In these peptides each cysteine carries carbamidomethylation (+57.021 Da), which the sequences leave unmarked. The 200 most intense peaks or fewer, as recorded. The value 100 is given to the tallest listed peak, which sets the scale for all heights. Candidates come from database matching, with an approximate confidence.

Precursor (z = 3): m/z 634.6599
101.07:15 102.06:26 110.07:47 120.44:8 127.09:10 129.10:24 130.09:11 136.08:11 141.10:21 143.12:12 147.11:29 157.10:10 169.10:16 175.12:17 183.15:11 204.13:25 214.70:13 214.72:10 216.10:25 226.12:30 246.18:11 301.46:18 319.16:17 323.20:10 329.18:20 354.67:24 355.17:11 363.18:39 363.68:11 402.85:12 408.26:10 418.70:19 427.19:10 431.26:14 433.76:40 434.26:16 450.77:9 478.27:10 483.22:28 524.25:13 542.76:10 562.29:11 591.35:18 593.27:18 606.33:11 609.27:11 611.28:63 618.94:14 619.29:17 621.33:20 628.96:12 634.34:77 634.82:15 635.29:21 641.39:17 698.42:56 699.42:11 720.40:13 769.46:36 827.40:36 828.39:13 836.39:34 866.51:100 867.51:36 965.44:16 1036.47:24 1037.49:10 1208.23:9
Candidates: {"LTHGDSPQEAPAGPLGQVK": "99%"}
Modified residues: none | Formula: C82H132N24O28 | Calculated mass: 1900.9643 Da | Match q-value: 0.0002 | Observed mass: 1900.958 Da
Peaks accounted for:
  866.51 y9
  611.28 b6
  698.42 y7
  110.07 H immonium
  433.76 y9^2
  867.51 y9 isotope
  769.46 y8
  836.39 b8
  226.12 int. PQ
  147.11 y1
  483.22 b9^2
  102.06 E immonium
  1036.47 b10
  129.10 y1-H2O
  354.67 b7^2
  141.10 int. AP-CO
  418.70 b8^2
  593.27 b6-H2O
  641.39 y6
  434.26 y9^2 isotope
  965.44 b9
  169.10 int. AP
  101.07 Q immonium
  431.26 y4
  524.25 b5
  130.09 y1-NH3
  699.42 y7 isotope
  246.18 y2

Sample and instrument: The specimen is from Sus scrofa domesticus. The digesting enzyme was trypsin. Mass spectrometer: Q Exactive HF. Fragmentation method: HCD.